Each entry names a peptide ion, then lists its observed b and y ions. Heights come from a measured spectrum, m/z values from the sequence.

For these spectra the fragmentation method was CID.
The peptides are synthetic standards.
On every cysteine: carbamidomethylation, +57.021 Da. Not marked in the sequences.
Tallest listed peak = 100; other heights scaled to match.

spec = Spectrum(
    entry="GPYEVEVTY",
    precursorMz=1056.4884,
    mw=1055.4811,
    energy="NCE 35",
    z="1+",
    peakList=[(318.145, 2, "b3"), (382.197, 1, "y3"), (447.187, 10, "b4"), (511.240, 1, "y4"), (546.256, 20, "b5"), (610.308, 2, "y5"), (675.298, 30, "b6"), (739.351, 2, "y6"), (774.367, 100, "b7"), (875.415, 87, "b8"), (902.414, 1, "y7"), (999.467, 1, "y8")]
)

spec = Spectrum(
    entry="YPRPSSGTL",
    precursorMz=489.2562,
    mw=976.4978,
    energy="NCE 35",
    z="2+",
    peakList=[(233.150, 13, "y2"), (257.642, 1, "b4²⁺"), (261.123, 5, "b2"), (290.171, 1, "y3"), (301.158, 1, "b5²⁺"), (344.674, 1, "b6²⁺"), (359.198, 6, "y7²⁺"), (373.185, 5, "b7²⁺"), (377.203, 1, "y4"), (407.725, 17, "y8²⁺"), (417.224, 18, "b3"), (423.709, 100, "b8²⁺"), (514.277, 1, "b4"), (561.288, 17, "y6"), (601.309, 8, "b5"), (688.341, 10, "b6"), (717.389, 13, "y7"), (745.363, 24, "b7"), (814.442, 8, "y8"), (846.410, 42, "b8")]
)

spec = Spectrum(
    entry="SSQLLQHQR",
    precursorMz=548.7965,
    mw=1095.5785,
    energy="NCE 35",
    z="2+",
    peakList=[(175.071, 12, "b2"), (175.119, 12, "y1"), (284.651, 1, "y4²⁺"), (303.130, 50, "b3"), (303.178, 50, "y2"), (397.711, 21, "b7²⁺"), (397.735, 21, "y6²⁺"), (416.214, 39, "b4"), (440.236, 92, "y3"), (461.741, 22, "b8²⁺"), (461.764, 22, "y7²⁺"), (505.281, 16, "y8²⁺"), (529.298, 24, "b5"), (568.295, 95, "y4"), (657.357, 7, "b6"), (681.379, 100, "y5"), (794.416, 59, "b7"), (794.463, 59, "y6"), (922.474, 20, "b8"), (922.522, 20, "y7")]
)

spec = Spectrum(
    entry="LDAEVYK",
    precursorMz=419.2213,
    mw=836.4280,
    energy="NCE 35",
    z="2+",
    peakList=[(147.113, 3, "y1"), (229.118, 36, "b2"), (300.155, 4, "b3"), (305.166, 1, "y5²⁺"), (310.176, 6, "y2"), (362.679, 1, "y6²⁺"), (409.245, 7, "y3"), (429.198, 1, "b4"), (528.266, 2, "b5"), (538.287, 8, "y4"), (609.324, 100, "y5"), (691.330, 3, "b6"), (724.351, 36, "y6")]
)

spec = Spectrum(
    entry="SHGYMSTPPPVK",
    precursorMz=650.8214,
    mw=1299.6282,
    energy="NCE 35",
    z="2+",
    peakList=[(225.098, 25, "b2"), (246.181, 1, "y2"), (282.120, 8, "b3"), (332.131, 1, "b6²⁺"), (343.234, 3, "y3"), (363.213, 1, "y7²⁺"), (431.182, 1, "b8²⁺"), (440.287, 6, "y4"), (445.183, 11, "b4"), (479.708, 1, "b9²⁺"), (510.265, 1, "y9²⁺"), (528.234, 1, "b10²⁺"), (537.340, 36, "y5"), (576.224, 14, "b5"), (577.769, 3, "b11²⁺"), (607.305, 15, "y11²⁺"), (638.387, 11, "y6"), (663.255, 4, "b6"), (725.419, 19, "y7"), (764.303, 16, "b7"), (856.460, 28, "y8"), (861.356, 2, "b8"), (958.409, 2, "b9"), (1019.523, 16, "y9"), (1055.462, 1, "b10"), (1076.544, 100, "y10"), (1154.530, 8, "b11"), (1213.603, 1, "y11")]
)

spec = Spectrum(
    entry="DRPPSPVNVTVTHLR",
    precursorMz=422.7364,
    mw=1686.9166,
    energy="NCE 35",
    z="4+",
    peakList=[(136.571, 1, "b2²⁺"), (175.119, 9, "y1"), (176.108, 2, "y4³⁺"), (185.098, 3, "b3²⁺"), (209.131, 1, "y5³⁺"), (213.135, 2, "y3²⁺"), (233.624, 4, "b4²⁺"), (242.813, 1, "y6³⁺"), (272.135, 3, "b2"), (277.140, 27, "b5²⁺"), (288.203, 2, "y2"), (313.851, 6, "y8³⁺"), (325.666, 15, "b6²⁺"), (346.873, 1, "y9³⁺"), (363.716, 16, "y6²⁺"), (369.188, 6, "b3"), (375.201, 34, "b7²⁺"), (379.224, 100, "y10³⁺"), (408.235, 6, "y11³⁺"), (413.251, 22, "y7²⁺"), (425.262, 2, "y3"), (432.222, 2, "b8²⁺"), (440.586, 2, "y12³⁺"), (466.241, 1, "b4"), (470.272, 98, "y8²⁺"), (472.937, 8, "y13³⁺"), (481.756, 5, "b9²⁺"), (505.276, 2, "b14³⁺"), (519.806, 19, "y9²⁺"), (526.310, 8, "y4"), (532.280, 5, "b10²⁺"), (553.273, 23, "b5"), (568.333, 80, "y10²⁺"), (611.849, 3, "y11²⁺"), (625.378, 3, "y5"), (632.338, 1, "b12²⁺"), (650.326, 1, "b6"), (660.375, 2, "y12²⁺"), (726.426, 5, "y6"), (749.394, 1, "b7"), (757.410, 1, "b14²⁺"), (786.952, 1, "y14²⁺"), (863.437, 1, "b8")]
)

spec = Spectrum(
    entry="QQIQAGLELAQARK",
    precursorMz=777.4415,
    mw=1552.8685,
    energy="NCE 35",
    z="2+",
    peakList=[(257.124, 8, "b2"), (303.214, 14, "y2"), (370.208, 14, "b3"), (374.251, 16, "y3"), (408.240, 1, "y7²⁺"), (493.293, 5, "y9²⁺"), (498.267, 12, "b4"), (502.310, 38, "y4"), (528.812, 11, "y10²⁺"), (569.304, 14, "b5"), (573.347, 50, "y5"), (592.841, 19, "y11²⁺"), (626.326, 14, "b6"), (649.383, 48, "y12²⁺"), (686.431, 85, "y6"), (704.389, 61, "b13²⁺"), (713.412, 95, "y13²⁺"), (739.410, 32, "b7"), (815.473, 56, "y7"), (868.452, 15, "b8"), (928.557, 27, "y8"), (981.536, 17, "b9"), (985.579, 100, "y9"), (1052.573, 21, "b10"), (1056.616, 73, "y10"), (1180.632, 11, "b11"), (1184.675, 44, "y11"), (1251.669, 8, "b12"), (1297.759, 38, "y12"), (1407.770, 15, "b13"), (1425.817, 5, "y13")]
)

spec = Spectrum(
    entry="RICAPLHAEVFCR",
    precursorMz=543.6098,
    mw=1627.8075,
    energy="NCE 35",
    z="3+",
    peakList=[(175.119, 1, "y1"), (215.615, 1, "b3²⁺"), (251.134, 1, "b4²⁺"), (270.192, 1, "b2"), (291.147, 1, "y4²⁺"), (299.660, 3, "b5²⁺"), (335.150, 2, "y2"), (355.668, 1, "y5²⁺"), (356.202, 1, "b6²⁺"), (391.187, 1, "y6²⁺"), (424.732, 45, "b7²⁺"), (430.223, 2, "b3"), (460.250, 57, "b8²⁺"), (482.218, 15, "y3"), (501.260, 12, "b4"), (516.258, 2, "y8²⁺"), (524.771, 24, "b9²⁺"), (564.785, 2, "y9²⁺"), (574.306, 14, "b10²⁺"), (581.286, 22, "y4"), (598.313, 1, "b5"), (600.303, 1, "y10²⁺"), (647.840, 4, "b11²⁺"), (680.318, 1, "y11²⁺"), (710.329, 46, "y5"), (711.397, 100, "b6"), (727.855, 3, "b12²⁺"), (736.860, 3, "y12²⁺"), (781.366, 70, "y6"), (848.456, 2, "b7"), (918.425, 7, "y7"), (919.493, 3, "b8"), (1031.509, 1, "y8"), (1048.536, 1, "b9"), (1128.562, 1, "y9"), (1147.604, 1, "b10"), (1199.599, 1, "y10"), (1359.630, 1, "y11"), (1472.714, 1, "y12")]
)

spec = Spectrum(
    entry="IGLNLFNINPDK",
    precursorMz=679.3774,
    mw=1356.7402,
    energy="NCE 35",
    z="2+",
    peakList=[(262.140, 4, "y2"), (284.197, 3, "b3"), (359.193, 73, "y3"), (398.240, 16, "b4"), (424.219, 1, "y7²⁺"), (473.235, 21, "y4"), (480.761, 1, "y8²⁺"), (511.324, 16, "b5"), (537.783, 4, "y9²⁺"), (586.320, 14, "y5"), (594.325, 16, "y10²⁺"), (658.392, 15, "b6"), (700.362, 29, "y6"), (772.435, 7, "b7"), (847.431, 100, "y7"), (885.519, 10, "b8"), (960.515, 29, "y8"), (999.562, 61, "b9"), (1074.558, 28, "y9"), (1096.615, 1, "b10"), (1187.642, 2, "y10"), (1211.642, 10, "b11"), (1244.663, 6, "y11")]
)

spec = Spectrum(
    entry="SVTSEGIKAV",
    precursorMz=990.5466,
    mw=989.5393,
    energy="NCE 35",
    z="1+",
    peakList=[(288.155, 1, "b3"), (317.218, 6, "y3"), (375.187, 3, "b4"), (430.302, 2, "y4"), (487.324, 9, "y5"), (504.230, 2, "b5"), (561.251, 7, "b6"), (616.366, 5, "y6"), (674.336, 17, "b7"), (703.398, 7, "y7"), (802.430, 8, "b8"), (804.446, 10, "y8"), (873.468, 100, "b9"), (903.515, 1, "y9")]
)